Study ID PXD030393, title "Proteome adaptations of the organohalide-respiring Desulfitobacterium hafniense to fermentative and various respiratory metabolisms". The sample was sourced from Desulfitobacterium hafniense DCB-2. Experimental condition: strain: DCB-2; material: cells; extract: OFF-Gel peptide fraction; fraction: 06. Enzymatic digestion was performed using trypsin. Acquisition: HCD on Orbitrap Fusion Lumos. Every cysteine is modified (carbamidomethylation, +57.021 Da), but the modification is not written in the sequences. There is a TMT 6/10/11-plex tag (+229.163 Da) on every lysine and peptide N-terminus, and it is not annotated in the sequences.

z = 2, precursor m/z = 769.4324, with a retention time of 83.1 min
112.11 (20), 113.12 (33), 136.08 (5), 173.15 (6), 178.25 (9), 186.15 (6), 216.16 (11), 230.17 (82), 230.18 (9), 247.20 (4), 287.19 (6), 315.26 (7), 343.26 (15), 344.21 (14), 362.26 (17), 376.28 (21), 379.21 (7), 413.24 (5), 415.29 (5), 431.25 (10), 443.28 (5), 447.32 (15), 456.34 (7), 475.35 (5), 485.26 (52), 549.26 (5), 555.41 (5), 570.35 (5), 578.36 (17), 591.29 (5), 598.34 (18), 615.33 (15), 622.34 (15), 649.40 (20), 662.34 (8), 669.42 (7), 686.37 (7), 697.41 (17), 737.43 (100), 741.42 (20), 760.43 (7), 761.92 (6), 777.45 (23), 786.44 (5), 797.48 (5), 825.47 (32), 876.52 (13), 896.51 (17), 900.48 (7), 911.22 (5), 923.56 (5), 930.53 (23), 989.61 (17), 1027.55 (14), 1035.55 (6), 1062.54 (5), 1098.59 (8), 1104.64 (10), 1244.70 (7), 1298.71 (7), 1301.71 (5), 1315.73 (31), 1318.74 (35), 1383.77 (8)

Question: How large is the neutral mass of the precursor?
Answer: Subtract 1.00728 from the m/z and multiply the result by 2: 1536.850 Da.

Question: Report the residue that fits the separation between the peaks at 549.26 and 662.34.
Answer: That is a gap of 113.08, so it matches leucine or isoleucine (L/I) (residue mass 113.08).

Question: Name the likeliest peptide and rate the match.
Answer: GM[Oxidation]DLVQAMAK
Confidence: near certain

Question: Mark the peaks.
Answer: 737.43 is precursor-CH4SO++ | 230.17 is intact tag | 485.26 is b3-CH4SO+ | 825.47 is b6-CH4SO+ | 777.45 is y5+ | 376.28 is y1+ | 649.40 is y4+ | 598.34 is b4-CH4SO+ | 697.41 is b5-CH4SO+ | 989.61 is y7+ | 896.51 is b7-CH4SO+ | 578.36 is y3+ | 447.32 is y2+ | 1027.55 is b8-CH4SO+ | 876.52 is y6+ | 1104.64 is y8+ | 662.34 is b4+ | 1098.59 is b9-CH4SO+ | 760.43 is precursor-H2O++ | 287.19 is b1+ | 549.26 is b3+

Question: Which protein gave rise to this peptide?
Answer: Carbon monoxide dehydrogenase (Dhaf_2798, B8FXA3), residues 554 to 563.

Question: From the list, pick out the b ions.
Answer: b1, b3 and b4.

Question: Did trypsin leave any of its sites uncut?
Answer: Missed sites: 0.